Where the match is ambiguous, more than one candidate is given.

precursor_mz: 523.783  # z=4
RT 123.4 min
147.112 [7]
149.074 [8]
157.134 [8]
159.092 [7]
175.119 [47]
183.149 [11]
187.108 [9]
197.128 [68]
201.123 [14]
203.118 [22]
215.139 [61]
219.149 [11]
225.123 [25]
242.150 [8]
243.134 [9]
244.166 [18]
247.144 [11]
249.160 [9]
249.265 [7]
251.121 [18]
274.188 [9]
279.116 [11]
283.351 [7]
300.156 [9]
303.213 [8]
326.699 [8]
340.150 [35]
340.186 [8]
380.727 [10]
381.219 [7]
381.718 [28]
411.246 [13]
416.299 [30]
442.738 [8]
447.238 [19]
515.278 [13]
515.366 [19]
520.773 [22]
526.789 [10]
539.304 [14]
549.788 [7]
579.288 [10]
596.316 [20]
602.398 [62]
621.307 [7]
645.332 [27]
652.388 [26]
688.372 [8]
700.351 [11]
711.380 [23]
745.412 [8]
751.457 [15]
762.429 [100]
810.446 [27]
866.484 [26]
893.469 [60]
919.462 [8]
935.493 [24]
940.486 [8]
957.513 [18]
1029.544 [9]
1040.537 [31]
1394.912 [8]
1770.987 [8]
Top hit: ELNTRPLEVFMC(cam)SVLKR 99%
Modified residues: carbamidomethylation on C12
Calculated mass: 2091.0969 Da
Share of listed intensity explained: 58%
Backbone bonds with an ion: 10 of 16
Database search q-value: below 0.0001
Protein: small monomeric GTPase (sar1b, A0A8P4GLV9)
Residues: 167-183
Precursor neutral mass: 2091.103 Da
Order not fixed by the main ion series: E1-L2, N3-P6, L7-V9
Peak labels: y6 = 762.429, y5 = 602.398, a2 = 215.139, y7 = 893.469, y1 = 175.119, b3-NH3 = 340.150, y8 = 1040.537, y3 = 416.299, y6²⁺ = 381.718, b2-H2O = 225.123, b8-H2O = 935.493, b6 = 711.380, y8²⁺ = 520.773, b5-H2O = 596.316, y7²⁺ = 447.238, y4 = 515.366, internal FM-CO = 251.121, internal FM = 279.116, internal VF-CO = 219.149, internal VF = 247.144, b9²⁺ = 526.789, b2 = 243.134, internal SV = 187.108, internal PLE = 340.186, y2 = 303.213

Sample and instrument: The sample under study is from Dicentrarchus labrax. Experimental condition: material: liver; time: 85 days of feeding. For digestion, trypsin was used. MS/MS acquired on Q Exactive.